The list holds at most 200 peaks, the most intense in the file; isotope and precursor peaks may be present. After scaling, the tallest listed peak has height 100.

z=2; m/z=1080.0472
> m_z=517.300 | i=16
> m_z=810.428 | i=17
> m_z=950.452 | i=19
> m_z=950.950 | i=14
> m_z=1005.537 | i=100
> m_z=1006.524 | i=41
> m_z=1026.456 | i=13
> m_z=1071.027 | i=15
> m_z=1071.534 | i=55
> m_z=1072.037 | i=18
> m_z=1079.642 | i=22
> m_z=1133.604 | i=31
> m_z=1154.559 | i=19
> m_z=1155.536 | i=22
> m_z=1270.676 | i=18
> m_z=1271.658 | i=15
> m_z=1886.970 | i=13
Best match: EIDANAFQHKPYLDEQIK
Est. probability: 90%
Other possibilities: none found
Mods: none
Calculated mass: 2158.0695 Da
Error: +4.8 ppm
Bond coverage: 5 of 17
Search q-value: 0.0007
Protein match: Lipoprotein (BruAb2_0273, Q579H7)
Residues: 88-105
Neutral mass: 2158.080 Da
Interpreted peaks: 517.300 is y4+, 950.452 is b16++, 950.950 is b16++ isotope, 1005.537 is y8+, 1006.524 is y17-H2O++, 1026.456 is b9+, 1071.027 is p-H2O++, 1071.534 is p-NH3++, 1072.037 is p-NH3++ isotope, 1133.604 is y9+, 1154.559 is b10+, 1270.676 is y10+

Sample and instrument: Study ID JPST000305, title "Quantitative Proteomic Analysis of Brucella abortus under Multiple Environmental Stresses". Sampled organism(s): Brucella abortus. Sample details: strain: 104-M; material: cells. Proteins were digested with trypsin. Data acquired on Q Exactive.